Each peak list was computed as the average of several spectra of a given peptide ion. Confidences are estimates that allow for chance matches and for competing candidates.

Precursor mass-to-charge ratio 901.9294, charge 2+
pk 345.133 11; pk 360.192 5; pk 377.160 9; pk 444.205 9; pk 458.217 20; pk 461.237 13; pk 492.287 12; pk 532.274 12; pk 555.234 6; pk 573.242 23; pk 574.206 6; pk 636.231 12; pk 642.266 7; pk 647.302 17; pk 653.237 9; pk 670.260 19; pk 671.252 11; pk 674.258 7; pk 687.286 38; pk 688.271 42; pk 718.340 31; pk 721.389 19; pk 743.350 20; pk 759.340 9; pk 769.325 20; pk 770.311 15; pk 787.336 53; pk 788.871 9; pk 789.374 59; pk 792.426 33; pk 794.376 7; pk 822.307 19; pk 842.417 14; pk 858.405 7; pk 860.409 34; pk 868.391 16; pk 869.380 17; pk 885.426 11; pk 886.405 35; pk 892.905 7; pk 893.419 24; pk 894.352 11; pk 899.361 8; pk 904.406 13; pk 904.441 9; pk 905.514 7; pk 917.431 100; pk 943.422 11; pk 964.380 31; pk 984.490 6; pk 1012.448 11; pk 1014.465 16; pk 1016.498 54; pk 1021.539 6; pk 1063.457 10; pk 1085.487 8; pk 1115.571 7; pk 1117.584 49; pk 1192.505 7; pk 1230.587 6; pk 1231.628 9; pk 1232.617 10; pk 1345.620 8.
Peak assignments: y4+ = 360.192 | y5+ +T = 461.237 | y6+ +A = 532.274 | y7+ +D = 647.302 | y8+ +A = 718.340 | y9+ +A = 789.374 | y10+ +A = 860.409 | y11+ +G = 917.431 | y12+ +V = 1016.498 | y13+ +V = 1115.571 | y14+ +D = 1230.587 | y15+ +D = 1345.620 | y17++ +EL = 794.376 | b3+ +NTE = 345.133 | b4+ +L = 458.217 | b5+ +D = 573.242 | b6+ +D = 688.271 | b7+ +V = 787.336 | b8+ +V = 886.405 | b9+ +G = 943.422 | b10+ +A = 1014.465 | b11+ +A = 1085.487 | y5-NH3+ = 444.205 | b5-H2O+ = 555.234 | b6-H2O+ = 670.260 | b6-NH3+ = 671.252 | b7-H2O+ = 769.325 | b7-NH3+ = 770.311 | b8-H2O+ = 868.391 | b8-NH3+ = 869.380 | a7+ = 759.340 | a8+ = 858.405 | precursor-H2O++ = 892.905 | precursor-NH3++ = 893.419
Best candidate: NTELDDVVGAAADATAGGR
How sure: confident, 99%
Not ruled out: none close
PTMs: none; Calculated mass: 1801.8442 Da; Share of listed intensity explained: 64%; Order not shown by the fragments: N1-T2, A16-R19

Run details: Taxonomy: Zea mays. Method used for fragmentation: CID.